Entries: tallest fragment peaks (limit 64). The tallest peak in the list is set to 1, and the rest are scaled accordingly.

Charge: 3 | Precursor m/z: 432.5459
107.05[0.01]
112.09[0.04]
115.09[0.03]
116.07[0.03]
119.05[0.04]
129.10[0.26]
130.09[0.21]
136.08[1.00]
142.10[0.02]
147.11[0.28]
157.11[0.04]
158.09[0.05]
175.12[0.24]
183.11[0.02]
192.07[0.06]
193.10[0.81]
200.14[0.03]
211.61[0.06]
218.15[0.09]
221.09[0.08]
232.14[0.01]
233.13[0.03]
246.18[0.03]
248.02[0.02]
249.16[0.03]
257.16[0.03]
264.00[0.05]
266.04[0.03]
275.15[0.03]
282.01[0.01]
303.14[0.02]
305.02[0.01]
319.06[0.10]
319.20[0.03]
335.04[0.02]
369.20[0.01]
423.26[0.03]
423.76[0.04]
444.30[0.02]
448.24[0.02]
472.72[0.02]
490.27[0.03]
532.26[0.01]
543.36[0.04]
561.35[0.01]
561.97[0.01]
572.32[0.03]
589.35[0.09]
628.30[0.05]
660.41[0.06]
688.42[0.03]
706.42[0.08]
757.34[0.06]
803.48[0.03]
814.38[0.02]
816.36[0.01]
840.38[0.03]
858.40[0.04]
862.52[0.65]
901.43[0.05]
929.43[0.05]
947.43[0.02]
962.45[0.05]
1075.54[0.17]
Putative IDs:
- GYLNREDETAK | confident, 99%
PTMs: none
Elemental formula: C54H86N16O21
Error: +0.4 ppm
Intensity explained: 55%
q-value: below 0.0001
Measured neutral mass: 1294.616 Da
Marked peaks: 112.09 is R-17 immonium, 129.10 is y1-18, 130.09 is y1-17, 136.08 is Y immonium, 147.11 is y1, 193.10 is a2, 200.14 is y2-18, 218.15 is y2, 221.09 is b2, 319.20 is y3, 448.24 is y4, 472.72 is y8-18^2, 962.45 is y8, 1075.54 is y9

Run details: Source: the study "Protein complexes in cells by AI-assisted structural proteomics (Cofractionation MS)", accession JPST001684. Species of origin: Bacillus subtilis subsp. subtilis str. 168. The study maps protein–protein interactions in Bacillus subtilis by combining in-cell crosslinking MS, co-fractionation MS and AlphaFold-Multimer structure prediction. In this co-fractionation dataset, lysates of cells crosslinked in vivo with DSSO and of untreated cells (three replicates each) were separated by size exclusion chromatography and fractions analysed by label-free LC-MS/MS to compare co-elution profiles. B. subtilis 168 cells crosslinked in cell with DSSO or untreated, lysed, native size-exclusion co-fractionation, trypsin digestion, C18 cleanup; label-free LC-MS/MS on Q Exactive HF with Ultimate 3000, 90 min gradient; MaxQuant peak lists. Sample details: strain: 168. enzyme=trypsin.